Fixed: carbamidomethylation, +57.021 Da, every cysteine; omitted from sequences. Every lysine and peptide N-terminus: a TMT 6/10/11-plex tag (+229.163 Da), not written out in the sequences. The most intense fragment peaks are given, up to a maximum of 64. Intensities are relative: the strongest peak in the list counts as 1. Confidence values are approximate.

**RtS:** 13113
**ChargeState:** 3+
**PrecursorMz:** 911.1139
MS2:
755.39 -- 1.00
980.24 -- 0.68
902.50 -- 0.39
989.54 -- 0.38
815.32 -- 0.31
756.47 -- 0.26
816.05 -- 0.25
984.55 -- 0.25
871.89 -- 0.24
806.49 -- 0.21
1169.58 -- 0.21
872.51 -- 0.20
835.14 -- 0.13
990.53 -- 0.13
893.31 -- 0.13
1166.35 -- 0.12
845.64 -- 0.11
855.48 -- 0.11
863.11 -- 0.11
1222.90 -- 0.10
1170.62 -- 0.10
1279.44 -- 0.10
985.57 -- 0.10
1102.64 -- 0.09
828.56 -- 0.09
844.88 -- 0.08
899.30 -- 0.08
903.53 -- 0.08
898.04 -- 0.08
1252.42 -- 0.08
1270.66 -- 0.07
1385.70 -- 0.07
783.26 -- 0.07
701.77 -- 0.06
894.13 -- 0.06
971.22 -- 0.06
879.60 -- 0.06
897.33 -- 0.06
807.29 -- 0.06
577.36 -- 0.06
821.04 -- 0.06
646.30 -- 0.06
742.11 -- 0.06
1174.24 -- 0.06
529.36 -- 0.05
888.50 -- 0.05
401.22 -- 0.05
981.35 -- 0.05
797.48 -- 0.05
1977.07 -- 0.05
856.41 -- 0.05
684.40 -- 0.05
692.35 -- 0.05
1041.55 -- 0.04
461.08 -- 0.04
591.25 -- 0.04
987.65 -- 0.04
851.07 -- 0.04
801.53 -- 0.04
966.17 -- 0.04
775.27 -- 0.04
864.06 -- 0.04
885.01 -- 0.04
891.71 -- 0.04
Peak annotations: 401.22 y_3 +IIR, 529.36 y_5 +GA, 755.39 y_7 +PE, 902.50 y_8 +F, 989.54 y_9 +S, 1102.64 y_10 +L, 845.64 y_15++, 577.36 b_3 +ALY, 692.35 b_4 +D, 855.48 b_5 +Y, 984.55 b_6 +E, 1041.55 b_7 +G, 1169.58 b_8 +Q, 1270.66 b_9 +T, 1385.70 b_10 +D, 815.32 b_12++ +DE, 871.89 b_13++ +L, 1166.35 b_19++, 1222.90 b_20++ +I, 1279.44 b_21++ +I, 806.49 b_12-H2O++, 863.11 b_13-H2O++, 980.24 b_15-H2O++, 756.47 y_7 M+1, 856.41 b_5 M+1, 903.53 y_8 M+1, 985.57 b_6 M+1, 990.53 y_9 M+1, 1170.62 b_8 M+1
Peptide call: ALYDYEGQTDDELSFPEGAIIR
How sure: almost certain, 99%
Intensity explained: 69%
Cleavages seen: 16 of 21

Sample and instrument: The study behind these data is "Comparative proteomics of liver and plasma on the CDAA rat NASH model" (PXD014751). The origin of the sample is Rattus norvegicus. Conditions of this sample: strain: Han Wistar (RjHan:WI); time: 12 weeks on diet; diet: CDAA and CSAA animals mixed in one TMT plex. Proteolysis: trypsin. Acquisition details: instrument Orbitrap Fusion Lumos, fragmentation CID. Low-resolution MS/MS; allow 0.5 m/z on fragment masses.